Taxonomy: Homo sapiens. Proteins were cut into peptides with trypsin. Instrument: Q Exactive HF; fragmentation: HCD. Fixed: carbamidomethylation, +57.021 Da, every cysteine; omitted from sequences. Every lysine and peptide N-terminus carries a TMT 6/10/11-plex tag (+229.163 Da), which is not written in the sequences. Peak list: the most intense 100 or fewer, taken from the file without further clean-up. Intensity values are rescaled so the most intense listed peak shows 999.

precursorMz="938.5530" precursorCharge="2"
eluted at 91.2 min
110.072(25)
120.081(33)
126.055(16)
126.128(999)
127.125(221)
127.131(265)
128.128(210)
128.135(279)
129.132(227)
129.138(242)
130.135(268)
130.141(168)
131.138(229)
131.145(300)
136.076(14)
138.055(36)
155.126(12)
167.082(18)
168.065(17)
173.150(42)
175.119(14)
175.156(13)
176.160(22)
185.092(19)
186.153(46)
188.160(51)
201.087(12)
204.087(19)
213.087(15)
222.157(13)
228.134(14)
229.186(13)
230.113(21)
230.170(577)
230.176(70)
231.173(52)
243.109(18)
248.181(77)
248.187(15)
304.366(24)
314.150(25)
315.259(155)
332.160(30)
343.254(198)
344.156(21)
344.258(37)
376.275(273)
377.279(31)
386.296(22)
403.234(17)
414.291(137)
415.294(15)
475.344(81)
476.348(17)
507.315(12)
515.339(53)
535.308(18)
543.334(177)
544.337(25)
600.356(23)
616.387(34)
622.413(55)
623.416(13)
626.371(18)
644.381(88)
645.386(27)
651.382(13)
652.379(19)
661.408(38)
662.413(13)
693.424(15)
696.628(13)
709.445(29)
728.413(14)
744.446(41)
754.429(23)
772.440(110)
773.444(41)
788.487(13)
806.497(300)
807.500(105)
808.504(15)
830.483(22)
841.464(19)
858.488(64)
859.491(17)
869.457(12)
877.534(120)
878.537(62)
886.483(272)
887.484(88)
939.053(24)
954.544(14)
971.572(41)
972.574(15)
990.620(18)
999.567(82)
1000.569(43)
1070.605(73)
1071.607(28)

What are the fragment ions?
376.275 y(1) +K, 475.344 y(2) +V, 622.413 y(3) +F, 709.445 y(4) +S, 806.497 y(5) +P, 877.534 y(6) +A, 990.620 y(7) +I, 343.254 b(1) +L, 414.291 b(2) +A, 543.334 b(3) +E, 644.381 b(4) +T, 772.440 b(5) +Q, 886.483 b(6) +N, 999.567 b(7) +I, 1070.605 b(8) +A, 788.487 y(5)-H2O, 626.371 b(4)-H2O, 754.429 b(5)-H2O, 869.457 b(6)-NH3, 315.259 a(1), 386.296 a(2), 515.339 a(3), 616.387 a(4), 744.446 a(5), 858.488 a(6), 971.572 a(7), 167.082 internal PS-H2O, 185.092 internal PS, 201.087 internal AE, 228.134 internal NI, 230.113 internal TQ, 243.109 internal QN, 314.150 internal PSF-H2O, 332.160 internal PSF, 344.156 internal TQN, 120.081 F immonium, 230.170 cleaved tag, 126.128 tag reporter, 127.125 tag reporter, 127.131 tag reporter, 128.128 tag reporter, 128.135 tag reporter, 129.132 tag reporter, 129.138 tag reporter, 130.135 tag reporter, 130.141 tag reporter, 131.138 tag reporter, 131.145 tag reporter, 231.173 cleaved tag M+1, 344.258 b(1) M+1, 377.279 y(1) M+1, 415.294 b(2) M+1, 476.348 y(2) M+1, 544.337 b(3) M+1, 623.416 y(3) M+1, 645.386 b(4) M+1, 773.444 b(5) M+1, 807.500 y(5) M+1, 808.504 y(5) M+2, 859.491 a(6) M+1, 878.537 y(6) M+1, 887.484 b(6) M+1, 972.574 a(7) M+1, 1000.569 b(7) M+1, 1071.607 b(8) M+1

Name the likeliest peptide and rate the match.
LAETQNIAPSFVK
Confidence: very strong

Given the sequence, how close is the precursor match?
The calculated value is m/z 938.5508, and the resulting error is +2.3 ppm.

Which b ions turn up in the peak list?
b1, b2, b3, b4, b5, b6, b7 and b8.

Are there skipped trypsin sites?
No missed sites.

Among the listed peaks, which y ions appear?
y1, y2, y3, y4, y5, y6 and y7.